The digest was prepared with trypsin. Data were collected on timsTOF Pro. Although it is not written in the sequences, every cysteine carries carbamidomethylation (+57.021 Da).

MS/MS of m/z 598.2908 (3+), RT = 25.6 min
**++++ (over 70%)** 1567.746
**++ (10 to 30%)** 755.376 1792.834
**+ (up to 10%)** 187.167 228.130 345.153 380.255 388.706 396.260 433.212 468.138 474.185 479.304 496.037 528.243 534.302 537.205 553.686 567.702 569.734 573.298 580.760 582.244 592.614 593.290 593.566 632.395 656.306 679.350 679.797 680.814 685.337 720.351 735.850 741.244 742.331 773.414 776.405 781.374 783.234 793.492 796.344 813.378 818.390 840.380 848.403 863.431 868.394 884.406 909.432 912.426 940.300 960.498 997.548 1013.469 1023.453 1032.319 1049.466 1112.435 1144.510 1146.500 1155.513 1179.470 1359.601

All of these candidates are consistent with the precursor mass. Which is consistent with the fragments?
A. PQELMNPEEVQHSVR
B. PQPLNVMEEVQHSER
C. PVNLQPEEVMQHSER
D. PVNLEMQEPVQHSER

B = PQPLNVMEEVQHSER. Matched b and y fragment ions: 2 for A, 10 for B, 4 for C and 4 for D.

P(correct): 0.99
Assignments: 528.243 = y4+, 592.614 = parent-NH3+++, 656.306 = y5+, 735.850 = y12++, 755.376 = y6+, 848.403 = y14++, 884.406 = y7+, 909.432 = b8+, 1013.469 = y8+, 1144.510 = y9+, 1567.746 = y13+